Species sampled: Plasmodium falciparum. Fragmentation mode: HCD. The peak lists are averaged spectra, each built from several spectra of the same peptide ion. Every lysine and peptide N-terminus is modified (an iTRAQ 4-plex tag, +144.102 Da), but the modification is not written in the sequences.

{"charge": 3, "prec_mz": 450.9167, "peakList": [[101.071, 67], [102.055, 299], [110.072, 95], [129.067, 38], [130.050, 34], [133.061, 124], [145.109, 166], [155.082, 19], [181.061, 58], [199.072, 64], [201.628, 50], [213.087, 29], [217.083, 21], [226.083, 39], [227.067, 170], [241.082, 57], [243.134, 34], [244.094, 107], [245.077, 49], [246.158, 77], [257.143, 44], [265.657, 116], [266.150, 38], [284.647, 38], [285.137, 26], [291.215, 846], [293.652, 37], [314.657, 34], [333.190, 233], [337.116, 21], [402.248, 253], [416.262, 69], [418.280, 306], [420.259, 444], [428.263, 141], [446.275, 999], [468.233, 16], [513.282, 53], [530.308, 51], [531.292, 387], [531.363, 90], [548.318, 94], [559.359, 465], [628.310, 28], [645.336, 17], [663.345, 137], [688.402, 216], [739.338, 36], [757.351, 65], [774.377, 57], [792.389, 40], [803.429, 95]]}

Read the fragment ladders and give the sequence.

For the precursor at m/z 450.9167 in charge state 3+, the neutral mass is 1349.728 Da.

y series, read from the C-terminus, starting from water plus a proton (19.018):
y1 291.215: +272.197 = K(+144.10)
y2 420.259: +129.044 = E
y3 548.318: +128.059 = Q
y4 663.345: +115.027 = D
y5 792.389: +129.044 = E
Going from the last y ion to the whole peptide (MH+): 558.35 = unidentified residues

b ions: N-terminus first, starting mass one proton (1.007):
b1 246.158: +245.151 = T with the terminal +144.10
b2 333.190: +87.032 = S
b3 446.275: +113.085 = L/I
b4 559.359: +113.084 = L/I
b5 688.402: +129.043 = E
b6 803.429: +115.027 = D
Going from the last b ion to the whole peptide (MH+ minus water): 529.30 = unidentified residues

The peptide comes out as TSLLEDQEK, calculated mass 1349.728 Da. The steps do not tell L from I, so the letters chosen there are not shown by the ladders.

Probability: 99%
Marked peaks: 446.275 b3; 291.215 y1; 559.359 b4; 420.259 y2; 531.292 y3-NH3; 418.280 a3; 102.055 E immonium; 402.248 y2-H2O; 333.190 b2; 688.402 b5; 227.067 internal-ED-H2O; 145.109 tag ion; 428.263 b3-H2O; 663.345 y4; 265.657 y3-H2O++; 244.094 internal-DQ; 803.429 b6; 548.318 y3; 531.363 a4; 246.158 b1; 101.071 Q immonium; 774.377 y5-H2O; 530.308 y3-H2O; 201.628 y2-H2O++; 245.077 internal-ED; 792.389 y5; 266.150 y3-NH3++; 243.134 internal-LE; 217.083 internal-ED-CO; 645.336 y4-H2O